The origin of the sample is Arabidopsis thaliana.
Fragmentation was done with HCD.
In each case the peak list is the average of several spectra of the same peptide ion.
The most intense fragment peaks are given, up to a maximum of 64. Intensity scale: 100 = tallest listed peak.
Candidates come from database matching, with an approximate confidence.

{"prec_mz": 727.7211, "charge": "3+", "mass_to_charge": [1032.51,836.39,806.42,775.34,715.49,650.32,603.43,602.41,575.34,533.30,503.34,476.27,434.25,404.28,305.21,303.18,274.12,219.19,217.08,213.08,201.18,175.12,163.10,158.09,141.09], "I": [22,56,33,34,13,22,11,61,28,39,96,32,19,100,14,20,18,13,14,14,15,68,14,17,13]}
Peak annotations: y1-NH3+ 158.09, y1+ 175.12, internal-DT 217.08, internal-C[Carbamidomethyl]I 274.12, intact tag 305.21, b1+ 404.28, y4+ 476.27, b2+ 503.34, y5+ 533.30, b3+ 602.41, b3+ isotope 603.43, b4+ 715.49, y7+ 806.42
First choice: [iTRAQ8plex]-VVVIGGGDTGTDC[Carbamidomethyl]IGTSIR
Confidence: very likely
Molecular formula: C84[13C]7H157N26[15N]O32S | Theoretical neutral mass: 2180.1414 Da | Intensity explained: 66% | Bond coverage: 8 of 18 | Source protein: Glutamate synthase 1 [NADH], chloroplastic (GLT1, Q9LV03) | Order not fixed by the main ion series: G5-D12, C13-I14, T16-I18